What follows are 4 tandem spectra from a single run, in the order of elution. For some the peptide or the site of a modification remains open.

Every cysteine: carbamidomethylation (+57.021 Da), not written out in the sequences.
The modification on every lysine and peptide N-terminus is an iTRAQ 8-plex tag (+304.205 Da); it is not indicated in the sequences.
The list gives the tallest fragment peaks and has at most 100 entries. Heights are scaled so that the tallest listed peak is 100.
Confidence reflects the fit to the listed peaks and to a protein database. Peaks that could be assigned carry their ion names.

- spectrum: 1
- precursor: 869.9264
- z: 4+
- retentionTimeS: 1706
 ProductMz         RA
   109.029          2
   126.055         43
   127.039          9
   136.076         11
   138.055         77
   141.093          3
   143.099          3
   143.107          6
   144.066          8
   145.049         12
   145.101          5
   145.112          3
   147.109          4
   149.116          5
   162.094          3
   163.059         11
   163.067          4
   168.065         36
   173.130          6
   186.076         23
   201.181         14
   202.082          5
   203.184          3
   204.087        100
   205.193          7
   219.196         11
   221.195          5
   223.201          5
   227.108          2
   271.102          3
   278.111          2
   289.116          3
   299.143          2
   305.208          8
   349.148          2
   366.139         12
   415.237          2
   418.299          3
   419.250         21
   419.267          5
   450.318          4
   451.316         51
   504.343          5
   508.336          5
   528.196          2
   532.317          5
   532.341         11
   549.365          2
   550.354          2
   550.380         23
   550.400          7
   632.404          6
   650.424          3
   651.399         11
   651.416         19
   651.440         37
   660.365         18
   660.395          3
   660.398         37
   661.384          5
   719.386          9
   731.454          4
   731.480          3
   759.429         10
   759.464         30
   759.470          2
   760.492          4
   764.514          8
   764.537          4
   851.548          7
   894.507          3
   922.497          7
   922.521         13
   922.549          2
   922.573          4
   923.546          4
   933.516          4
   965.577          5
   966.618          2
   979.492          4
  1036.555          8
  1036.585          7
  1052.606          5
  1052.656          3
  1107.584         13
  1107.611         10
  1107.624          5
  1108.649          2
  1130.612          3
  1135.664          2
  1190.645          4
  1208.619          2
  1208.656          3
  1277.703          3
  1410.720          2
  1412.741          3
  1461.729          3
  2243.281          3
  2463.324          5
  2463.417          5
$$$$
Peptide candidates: no confident match

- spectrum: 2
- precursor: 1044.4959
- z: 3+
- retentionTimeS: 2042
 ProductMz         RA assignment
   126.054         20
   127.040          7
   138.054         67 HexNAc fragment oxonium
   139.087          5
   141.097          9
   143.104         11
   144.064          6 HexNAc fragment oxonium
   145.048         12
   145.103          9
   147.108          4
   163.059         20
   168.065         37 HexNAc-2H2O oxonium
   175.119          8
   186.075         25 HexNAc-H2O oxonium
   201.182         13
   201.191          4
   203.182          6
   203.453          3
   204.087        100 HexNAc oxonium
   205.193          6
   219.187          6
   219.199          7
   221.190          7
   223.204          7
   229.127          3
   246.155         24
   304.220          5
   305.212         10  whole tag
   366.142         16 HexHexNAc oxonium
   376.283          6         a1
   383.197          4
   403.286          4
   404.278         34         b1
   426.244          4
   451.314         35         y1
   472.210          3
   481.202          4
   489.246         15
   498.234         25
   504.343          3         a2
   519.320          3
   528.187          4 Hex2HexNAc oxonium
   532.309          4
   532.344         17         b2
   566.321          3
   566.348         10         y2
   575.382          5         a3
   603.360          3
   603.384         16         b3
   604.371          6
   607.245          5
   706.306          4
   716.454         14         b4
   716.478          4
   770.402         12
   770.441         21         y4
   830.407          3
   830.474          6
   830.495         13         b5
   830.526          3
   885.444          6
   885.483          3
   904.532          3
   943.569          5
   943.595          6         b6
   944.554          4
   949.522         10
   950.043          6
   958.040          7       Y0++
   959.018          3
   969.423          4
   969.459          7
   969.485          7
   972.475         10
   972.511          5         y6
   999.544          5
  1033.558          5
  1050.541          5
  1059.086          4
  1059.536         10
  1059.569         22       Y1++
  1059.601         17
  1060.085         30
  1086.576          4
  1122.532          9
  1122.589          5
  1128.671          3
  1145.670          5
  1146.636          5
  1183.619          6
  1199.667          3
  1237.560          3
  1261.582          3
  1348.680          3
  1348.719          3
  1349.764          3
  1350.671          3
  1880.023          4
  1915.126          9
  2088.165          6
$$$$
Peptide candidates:
  VQALNISDGFDK, glycosylated (about 1216 Da of glycan, composition uncertain), probability 90%

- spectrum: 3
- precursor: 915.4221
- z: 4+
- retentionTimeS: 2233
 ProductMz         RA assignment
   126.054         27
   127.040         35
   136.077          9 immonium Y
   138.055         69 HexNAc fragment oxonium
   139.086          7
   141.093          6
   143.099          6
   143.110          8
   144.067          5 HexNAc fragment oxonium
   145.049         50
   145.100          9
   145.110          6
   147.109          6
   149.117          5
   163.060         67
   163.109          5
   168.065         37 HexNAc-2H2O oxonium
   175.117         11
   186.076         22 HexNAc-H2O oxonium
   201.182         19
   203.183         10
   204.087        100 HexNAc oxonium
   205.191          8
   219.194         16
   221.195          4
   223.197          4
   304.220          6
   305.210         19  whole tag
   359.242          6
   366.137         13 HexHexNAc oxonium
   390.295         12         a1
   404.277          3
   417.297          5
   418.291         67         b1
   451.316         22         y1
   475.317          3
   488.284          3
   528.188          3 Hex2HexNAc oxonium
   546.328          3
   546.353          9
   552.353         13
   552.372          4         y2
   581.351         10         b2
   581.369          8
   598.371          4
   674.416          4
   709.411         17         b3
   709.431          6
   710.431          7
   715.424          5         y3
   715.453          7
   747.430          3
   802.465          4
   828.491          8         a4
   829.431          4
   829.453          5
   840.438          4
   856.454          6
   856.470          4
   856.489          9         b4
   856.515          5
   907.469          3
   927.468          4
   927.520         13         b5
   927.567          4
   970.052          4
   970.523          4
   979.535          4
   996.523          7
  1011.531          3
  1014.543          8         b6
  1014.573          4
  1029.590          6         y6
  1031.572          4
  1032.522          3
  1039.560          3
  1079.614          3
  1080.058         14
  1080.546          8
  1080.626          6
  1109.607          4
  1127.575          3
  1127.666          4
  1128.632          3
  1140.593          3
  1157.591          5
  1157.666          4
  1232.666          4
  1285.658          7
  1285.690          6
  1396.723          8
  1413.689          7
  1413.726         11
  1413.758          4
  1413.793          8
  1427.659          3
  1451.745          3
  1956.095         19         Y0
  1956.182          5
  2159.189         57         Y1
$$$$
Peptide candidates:
  IYQFASLN[+1702.5813]YTK, probability 90%
Elemental formula: C142[13C]14H248N22[15N]2O74; Protein's organism: Felis catus; Order taken from the database: L7-N8

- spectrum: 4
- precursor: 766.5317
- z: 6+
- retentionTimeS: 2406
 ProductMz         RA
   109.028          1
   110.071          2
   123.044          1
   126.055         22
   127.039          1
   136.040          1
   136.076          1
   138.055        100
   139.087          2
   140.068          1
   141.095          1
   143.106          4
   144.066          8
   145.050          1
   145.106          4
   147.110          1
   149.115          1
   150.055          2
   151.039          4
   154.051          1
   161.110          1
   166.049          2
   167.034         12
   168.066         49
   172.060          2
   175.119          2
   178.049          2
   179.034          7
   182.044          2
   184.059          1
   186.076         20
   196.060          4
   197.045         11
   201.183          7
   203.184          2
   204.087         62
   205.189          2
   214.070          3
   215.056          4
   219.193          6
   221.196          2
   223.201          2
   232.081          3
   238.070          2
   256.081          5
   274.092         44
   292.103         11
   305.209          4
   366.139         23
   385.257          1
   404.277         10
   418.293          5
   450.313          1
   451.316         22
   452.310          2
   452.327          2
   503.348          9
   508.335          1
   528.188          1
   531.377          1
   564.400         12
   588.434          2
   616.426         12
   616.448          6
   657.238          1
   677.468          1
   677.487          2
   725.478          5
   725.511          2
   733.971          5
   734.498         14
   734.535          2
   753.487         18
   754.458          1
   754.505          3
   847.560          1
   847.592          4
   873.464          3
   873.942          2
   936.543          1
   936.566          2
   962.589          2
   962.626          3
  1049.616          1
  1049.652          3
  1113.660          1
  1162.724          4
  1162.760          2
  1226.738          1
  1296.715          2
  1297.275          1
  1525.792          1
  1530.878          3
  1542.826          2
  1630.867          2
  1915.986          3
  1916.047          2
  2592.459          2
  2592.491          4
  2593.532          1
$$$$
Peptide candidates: unidentified

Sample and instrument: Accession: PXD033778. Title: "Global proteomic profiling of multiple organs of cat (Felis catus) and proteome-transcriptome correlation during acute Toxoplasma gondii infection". Taxon: Felis catus. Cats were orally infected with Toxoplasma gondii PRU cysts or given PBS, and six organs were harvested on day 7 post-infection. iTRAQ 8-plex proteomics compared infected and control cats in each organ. Sample conditions: time: 7 days post-infection. The digestion used trypsin. Measurements were performed with TripleTOF 5600 as the instrument.